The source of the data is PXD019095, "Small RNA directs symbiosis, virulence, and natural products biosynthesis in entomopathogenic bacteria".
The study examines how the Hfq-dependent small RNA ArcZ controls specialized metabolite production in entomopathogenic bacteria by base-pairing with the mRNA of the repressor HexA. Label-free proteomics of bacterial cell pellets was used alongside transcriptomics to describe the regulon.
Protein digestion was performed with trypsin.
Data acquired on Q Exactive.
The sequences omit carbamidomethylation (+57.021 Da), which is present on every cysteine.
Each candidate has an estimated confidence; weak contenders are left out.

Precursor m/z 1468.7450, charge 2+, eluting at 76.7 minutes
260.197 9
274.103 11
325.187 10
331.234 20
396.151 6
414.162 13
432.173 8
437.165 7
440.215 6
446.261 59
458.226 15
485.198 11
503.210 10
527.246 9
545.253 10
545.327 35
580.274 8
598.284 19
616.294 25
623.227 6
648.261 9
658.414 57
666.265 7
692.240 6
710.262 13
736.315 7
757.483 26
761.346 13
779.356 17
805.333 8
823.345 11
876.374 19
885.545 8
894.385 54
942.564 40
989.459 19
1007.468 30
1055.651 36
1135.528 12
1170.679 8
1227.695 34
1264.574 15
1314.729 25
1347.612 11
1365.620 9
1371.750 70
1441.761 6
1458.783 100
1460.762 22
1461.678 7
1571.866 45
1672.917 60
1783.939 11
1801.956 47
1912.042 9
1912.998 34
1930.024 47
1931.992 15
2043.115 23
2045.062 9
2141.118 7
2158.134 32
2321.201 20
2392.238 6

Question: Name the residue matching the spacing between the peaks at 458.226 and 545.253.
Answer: Observed difference: 87.027. Matching residue: serine (S). Residue mass: 87.032.

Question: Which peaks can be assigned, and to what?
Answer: y2 at 260.197, y3 at 331.234, y4 at 446.261, y5 at 545.327, y6 at 658.414, y7 at 757.483, y8 at 885.545, y9 at 942.564, y10 at 1055.651, y11 at 1170.679, y12 at 1227.695, y13 at 1314.729, y14 at 1371.750, y15 at 1458.783, y16 at 1571.866, y17 at 1672.917, y18 at 1801.956, y19 at 1930.024, y20 at 2043.115, y21 at 2158.134, y22 at 2321.201, b5 at 458.226, b6 at 545.253, b7 at 616.294, b8 at 779.356, b9 at 894.385, b10 at 1007.468, b11 at 1135.528, b12 at 1264.574, b13 at 1365.620, y15-NH3 at 1441.761, y18-H2O at 1783.939, y19-NH3 at 1912.998, y21-NH3 at 2141.118, b4-H2O at 325.187, b5-H2O at 440.215, b6-H2O at 527.246, b7-H2O at 598.284, b8-H2O at 761.346, b9-H2O at 876.374, b10-H2O at 989.459, b13-H2O at 1347.612, b14-NH3 at 1461.678, int SAD at 274.103, int DSAY at 437.165

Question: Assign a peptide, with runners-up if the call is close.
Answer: ALSADSAYDIQETLSGSGDLGQVLVDAIK
Conf.: high, 99%

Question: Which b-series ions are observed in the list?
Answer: b5, b6, b7, b8, b9, b10, b11, b12 and b13.

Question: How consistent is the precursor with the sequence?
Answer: Referenced to the computed m/z of 1468.7404, the error is +3.1 ppm.

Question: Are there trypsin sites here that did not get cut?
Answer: It has none.

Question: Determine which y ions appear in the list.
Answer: y2, y3, y4, y5, y6, y7, y8, y9, y10, y11, y12, y13, y14, y15, y16, y17, y18, y19, y20, y21 and y22.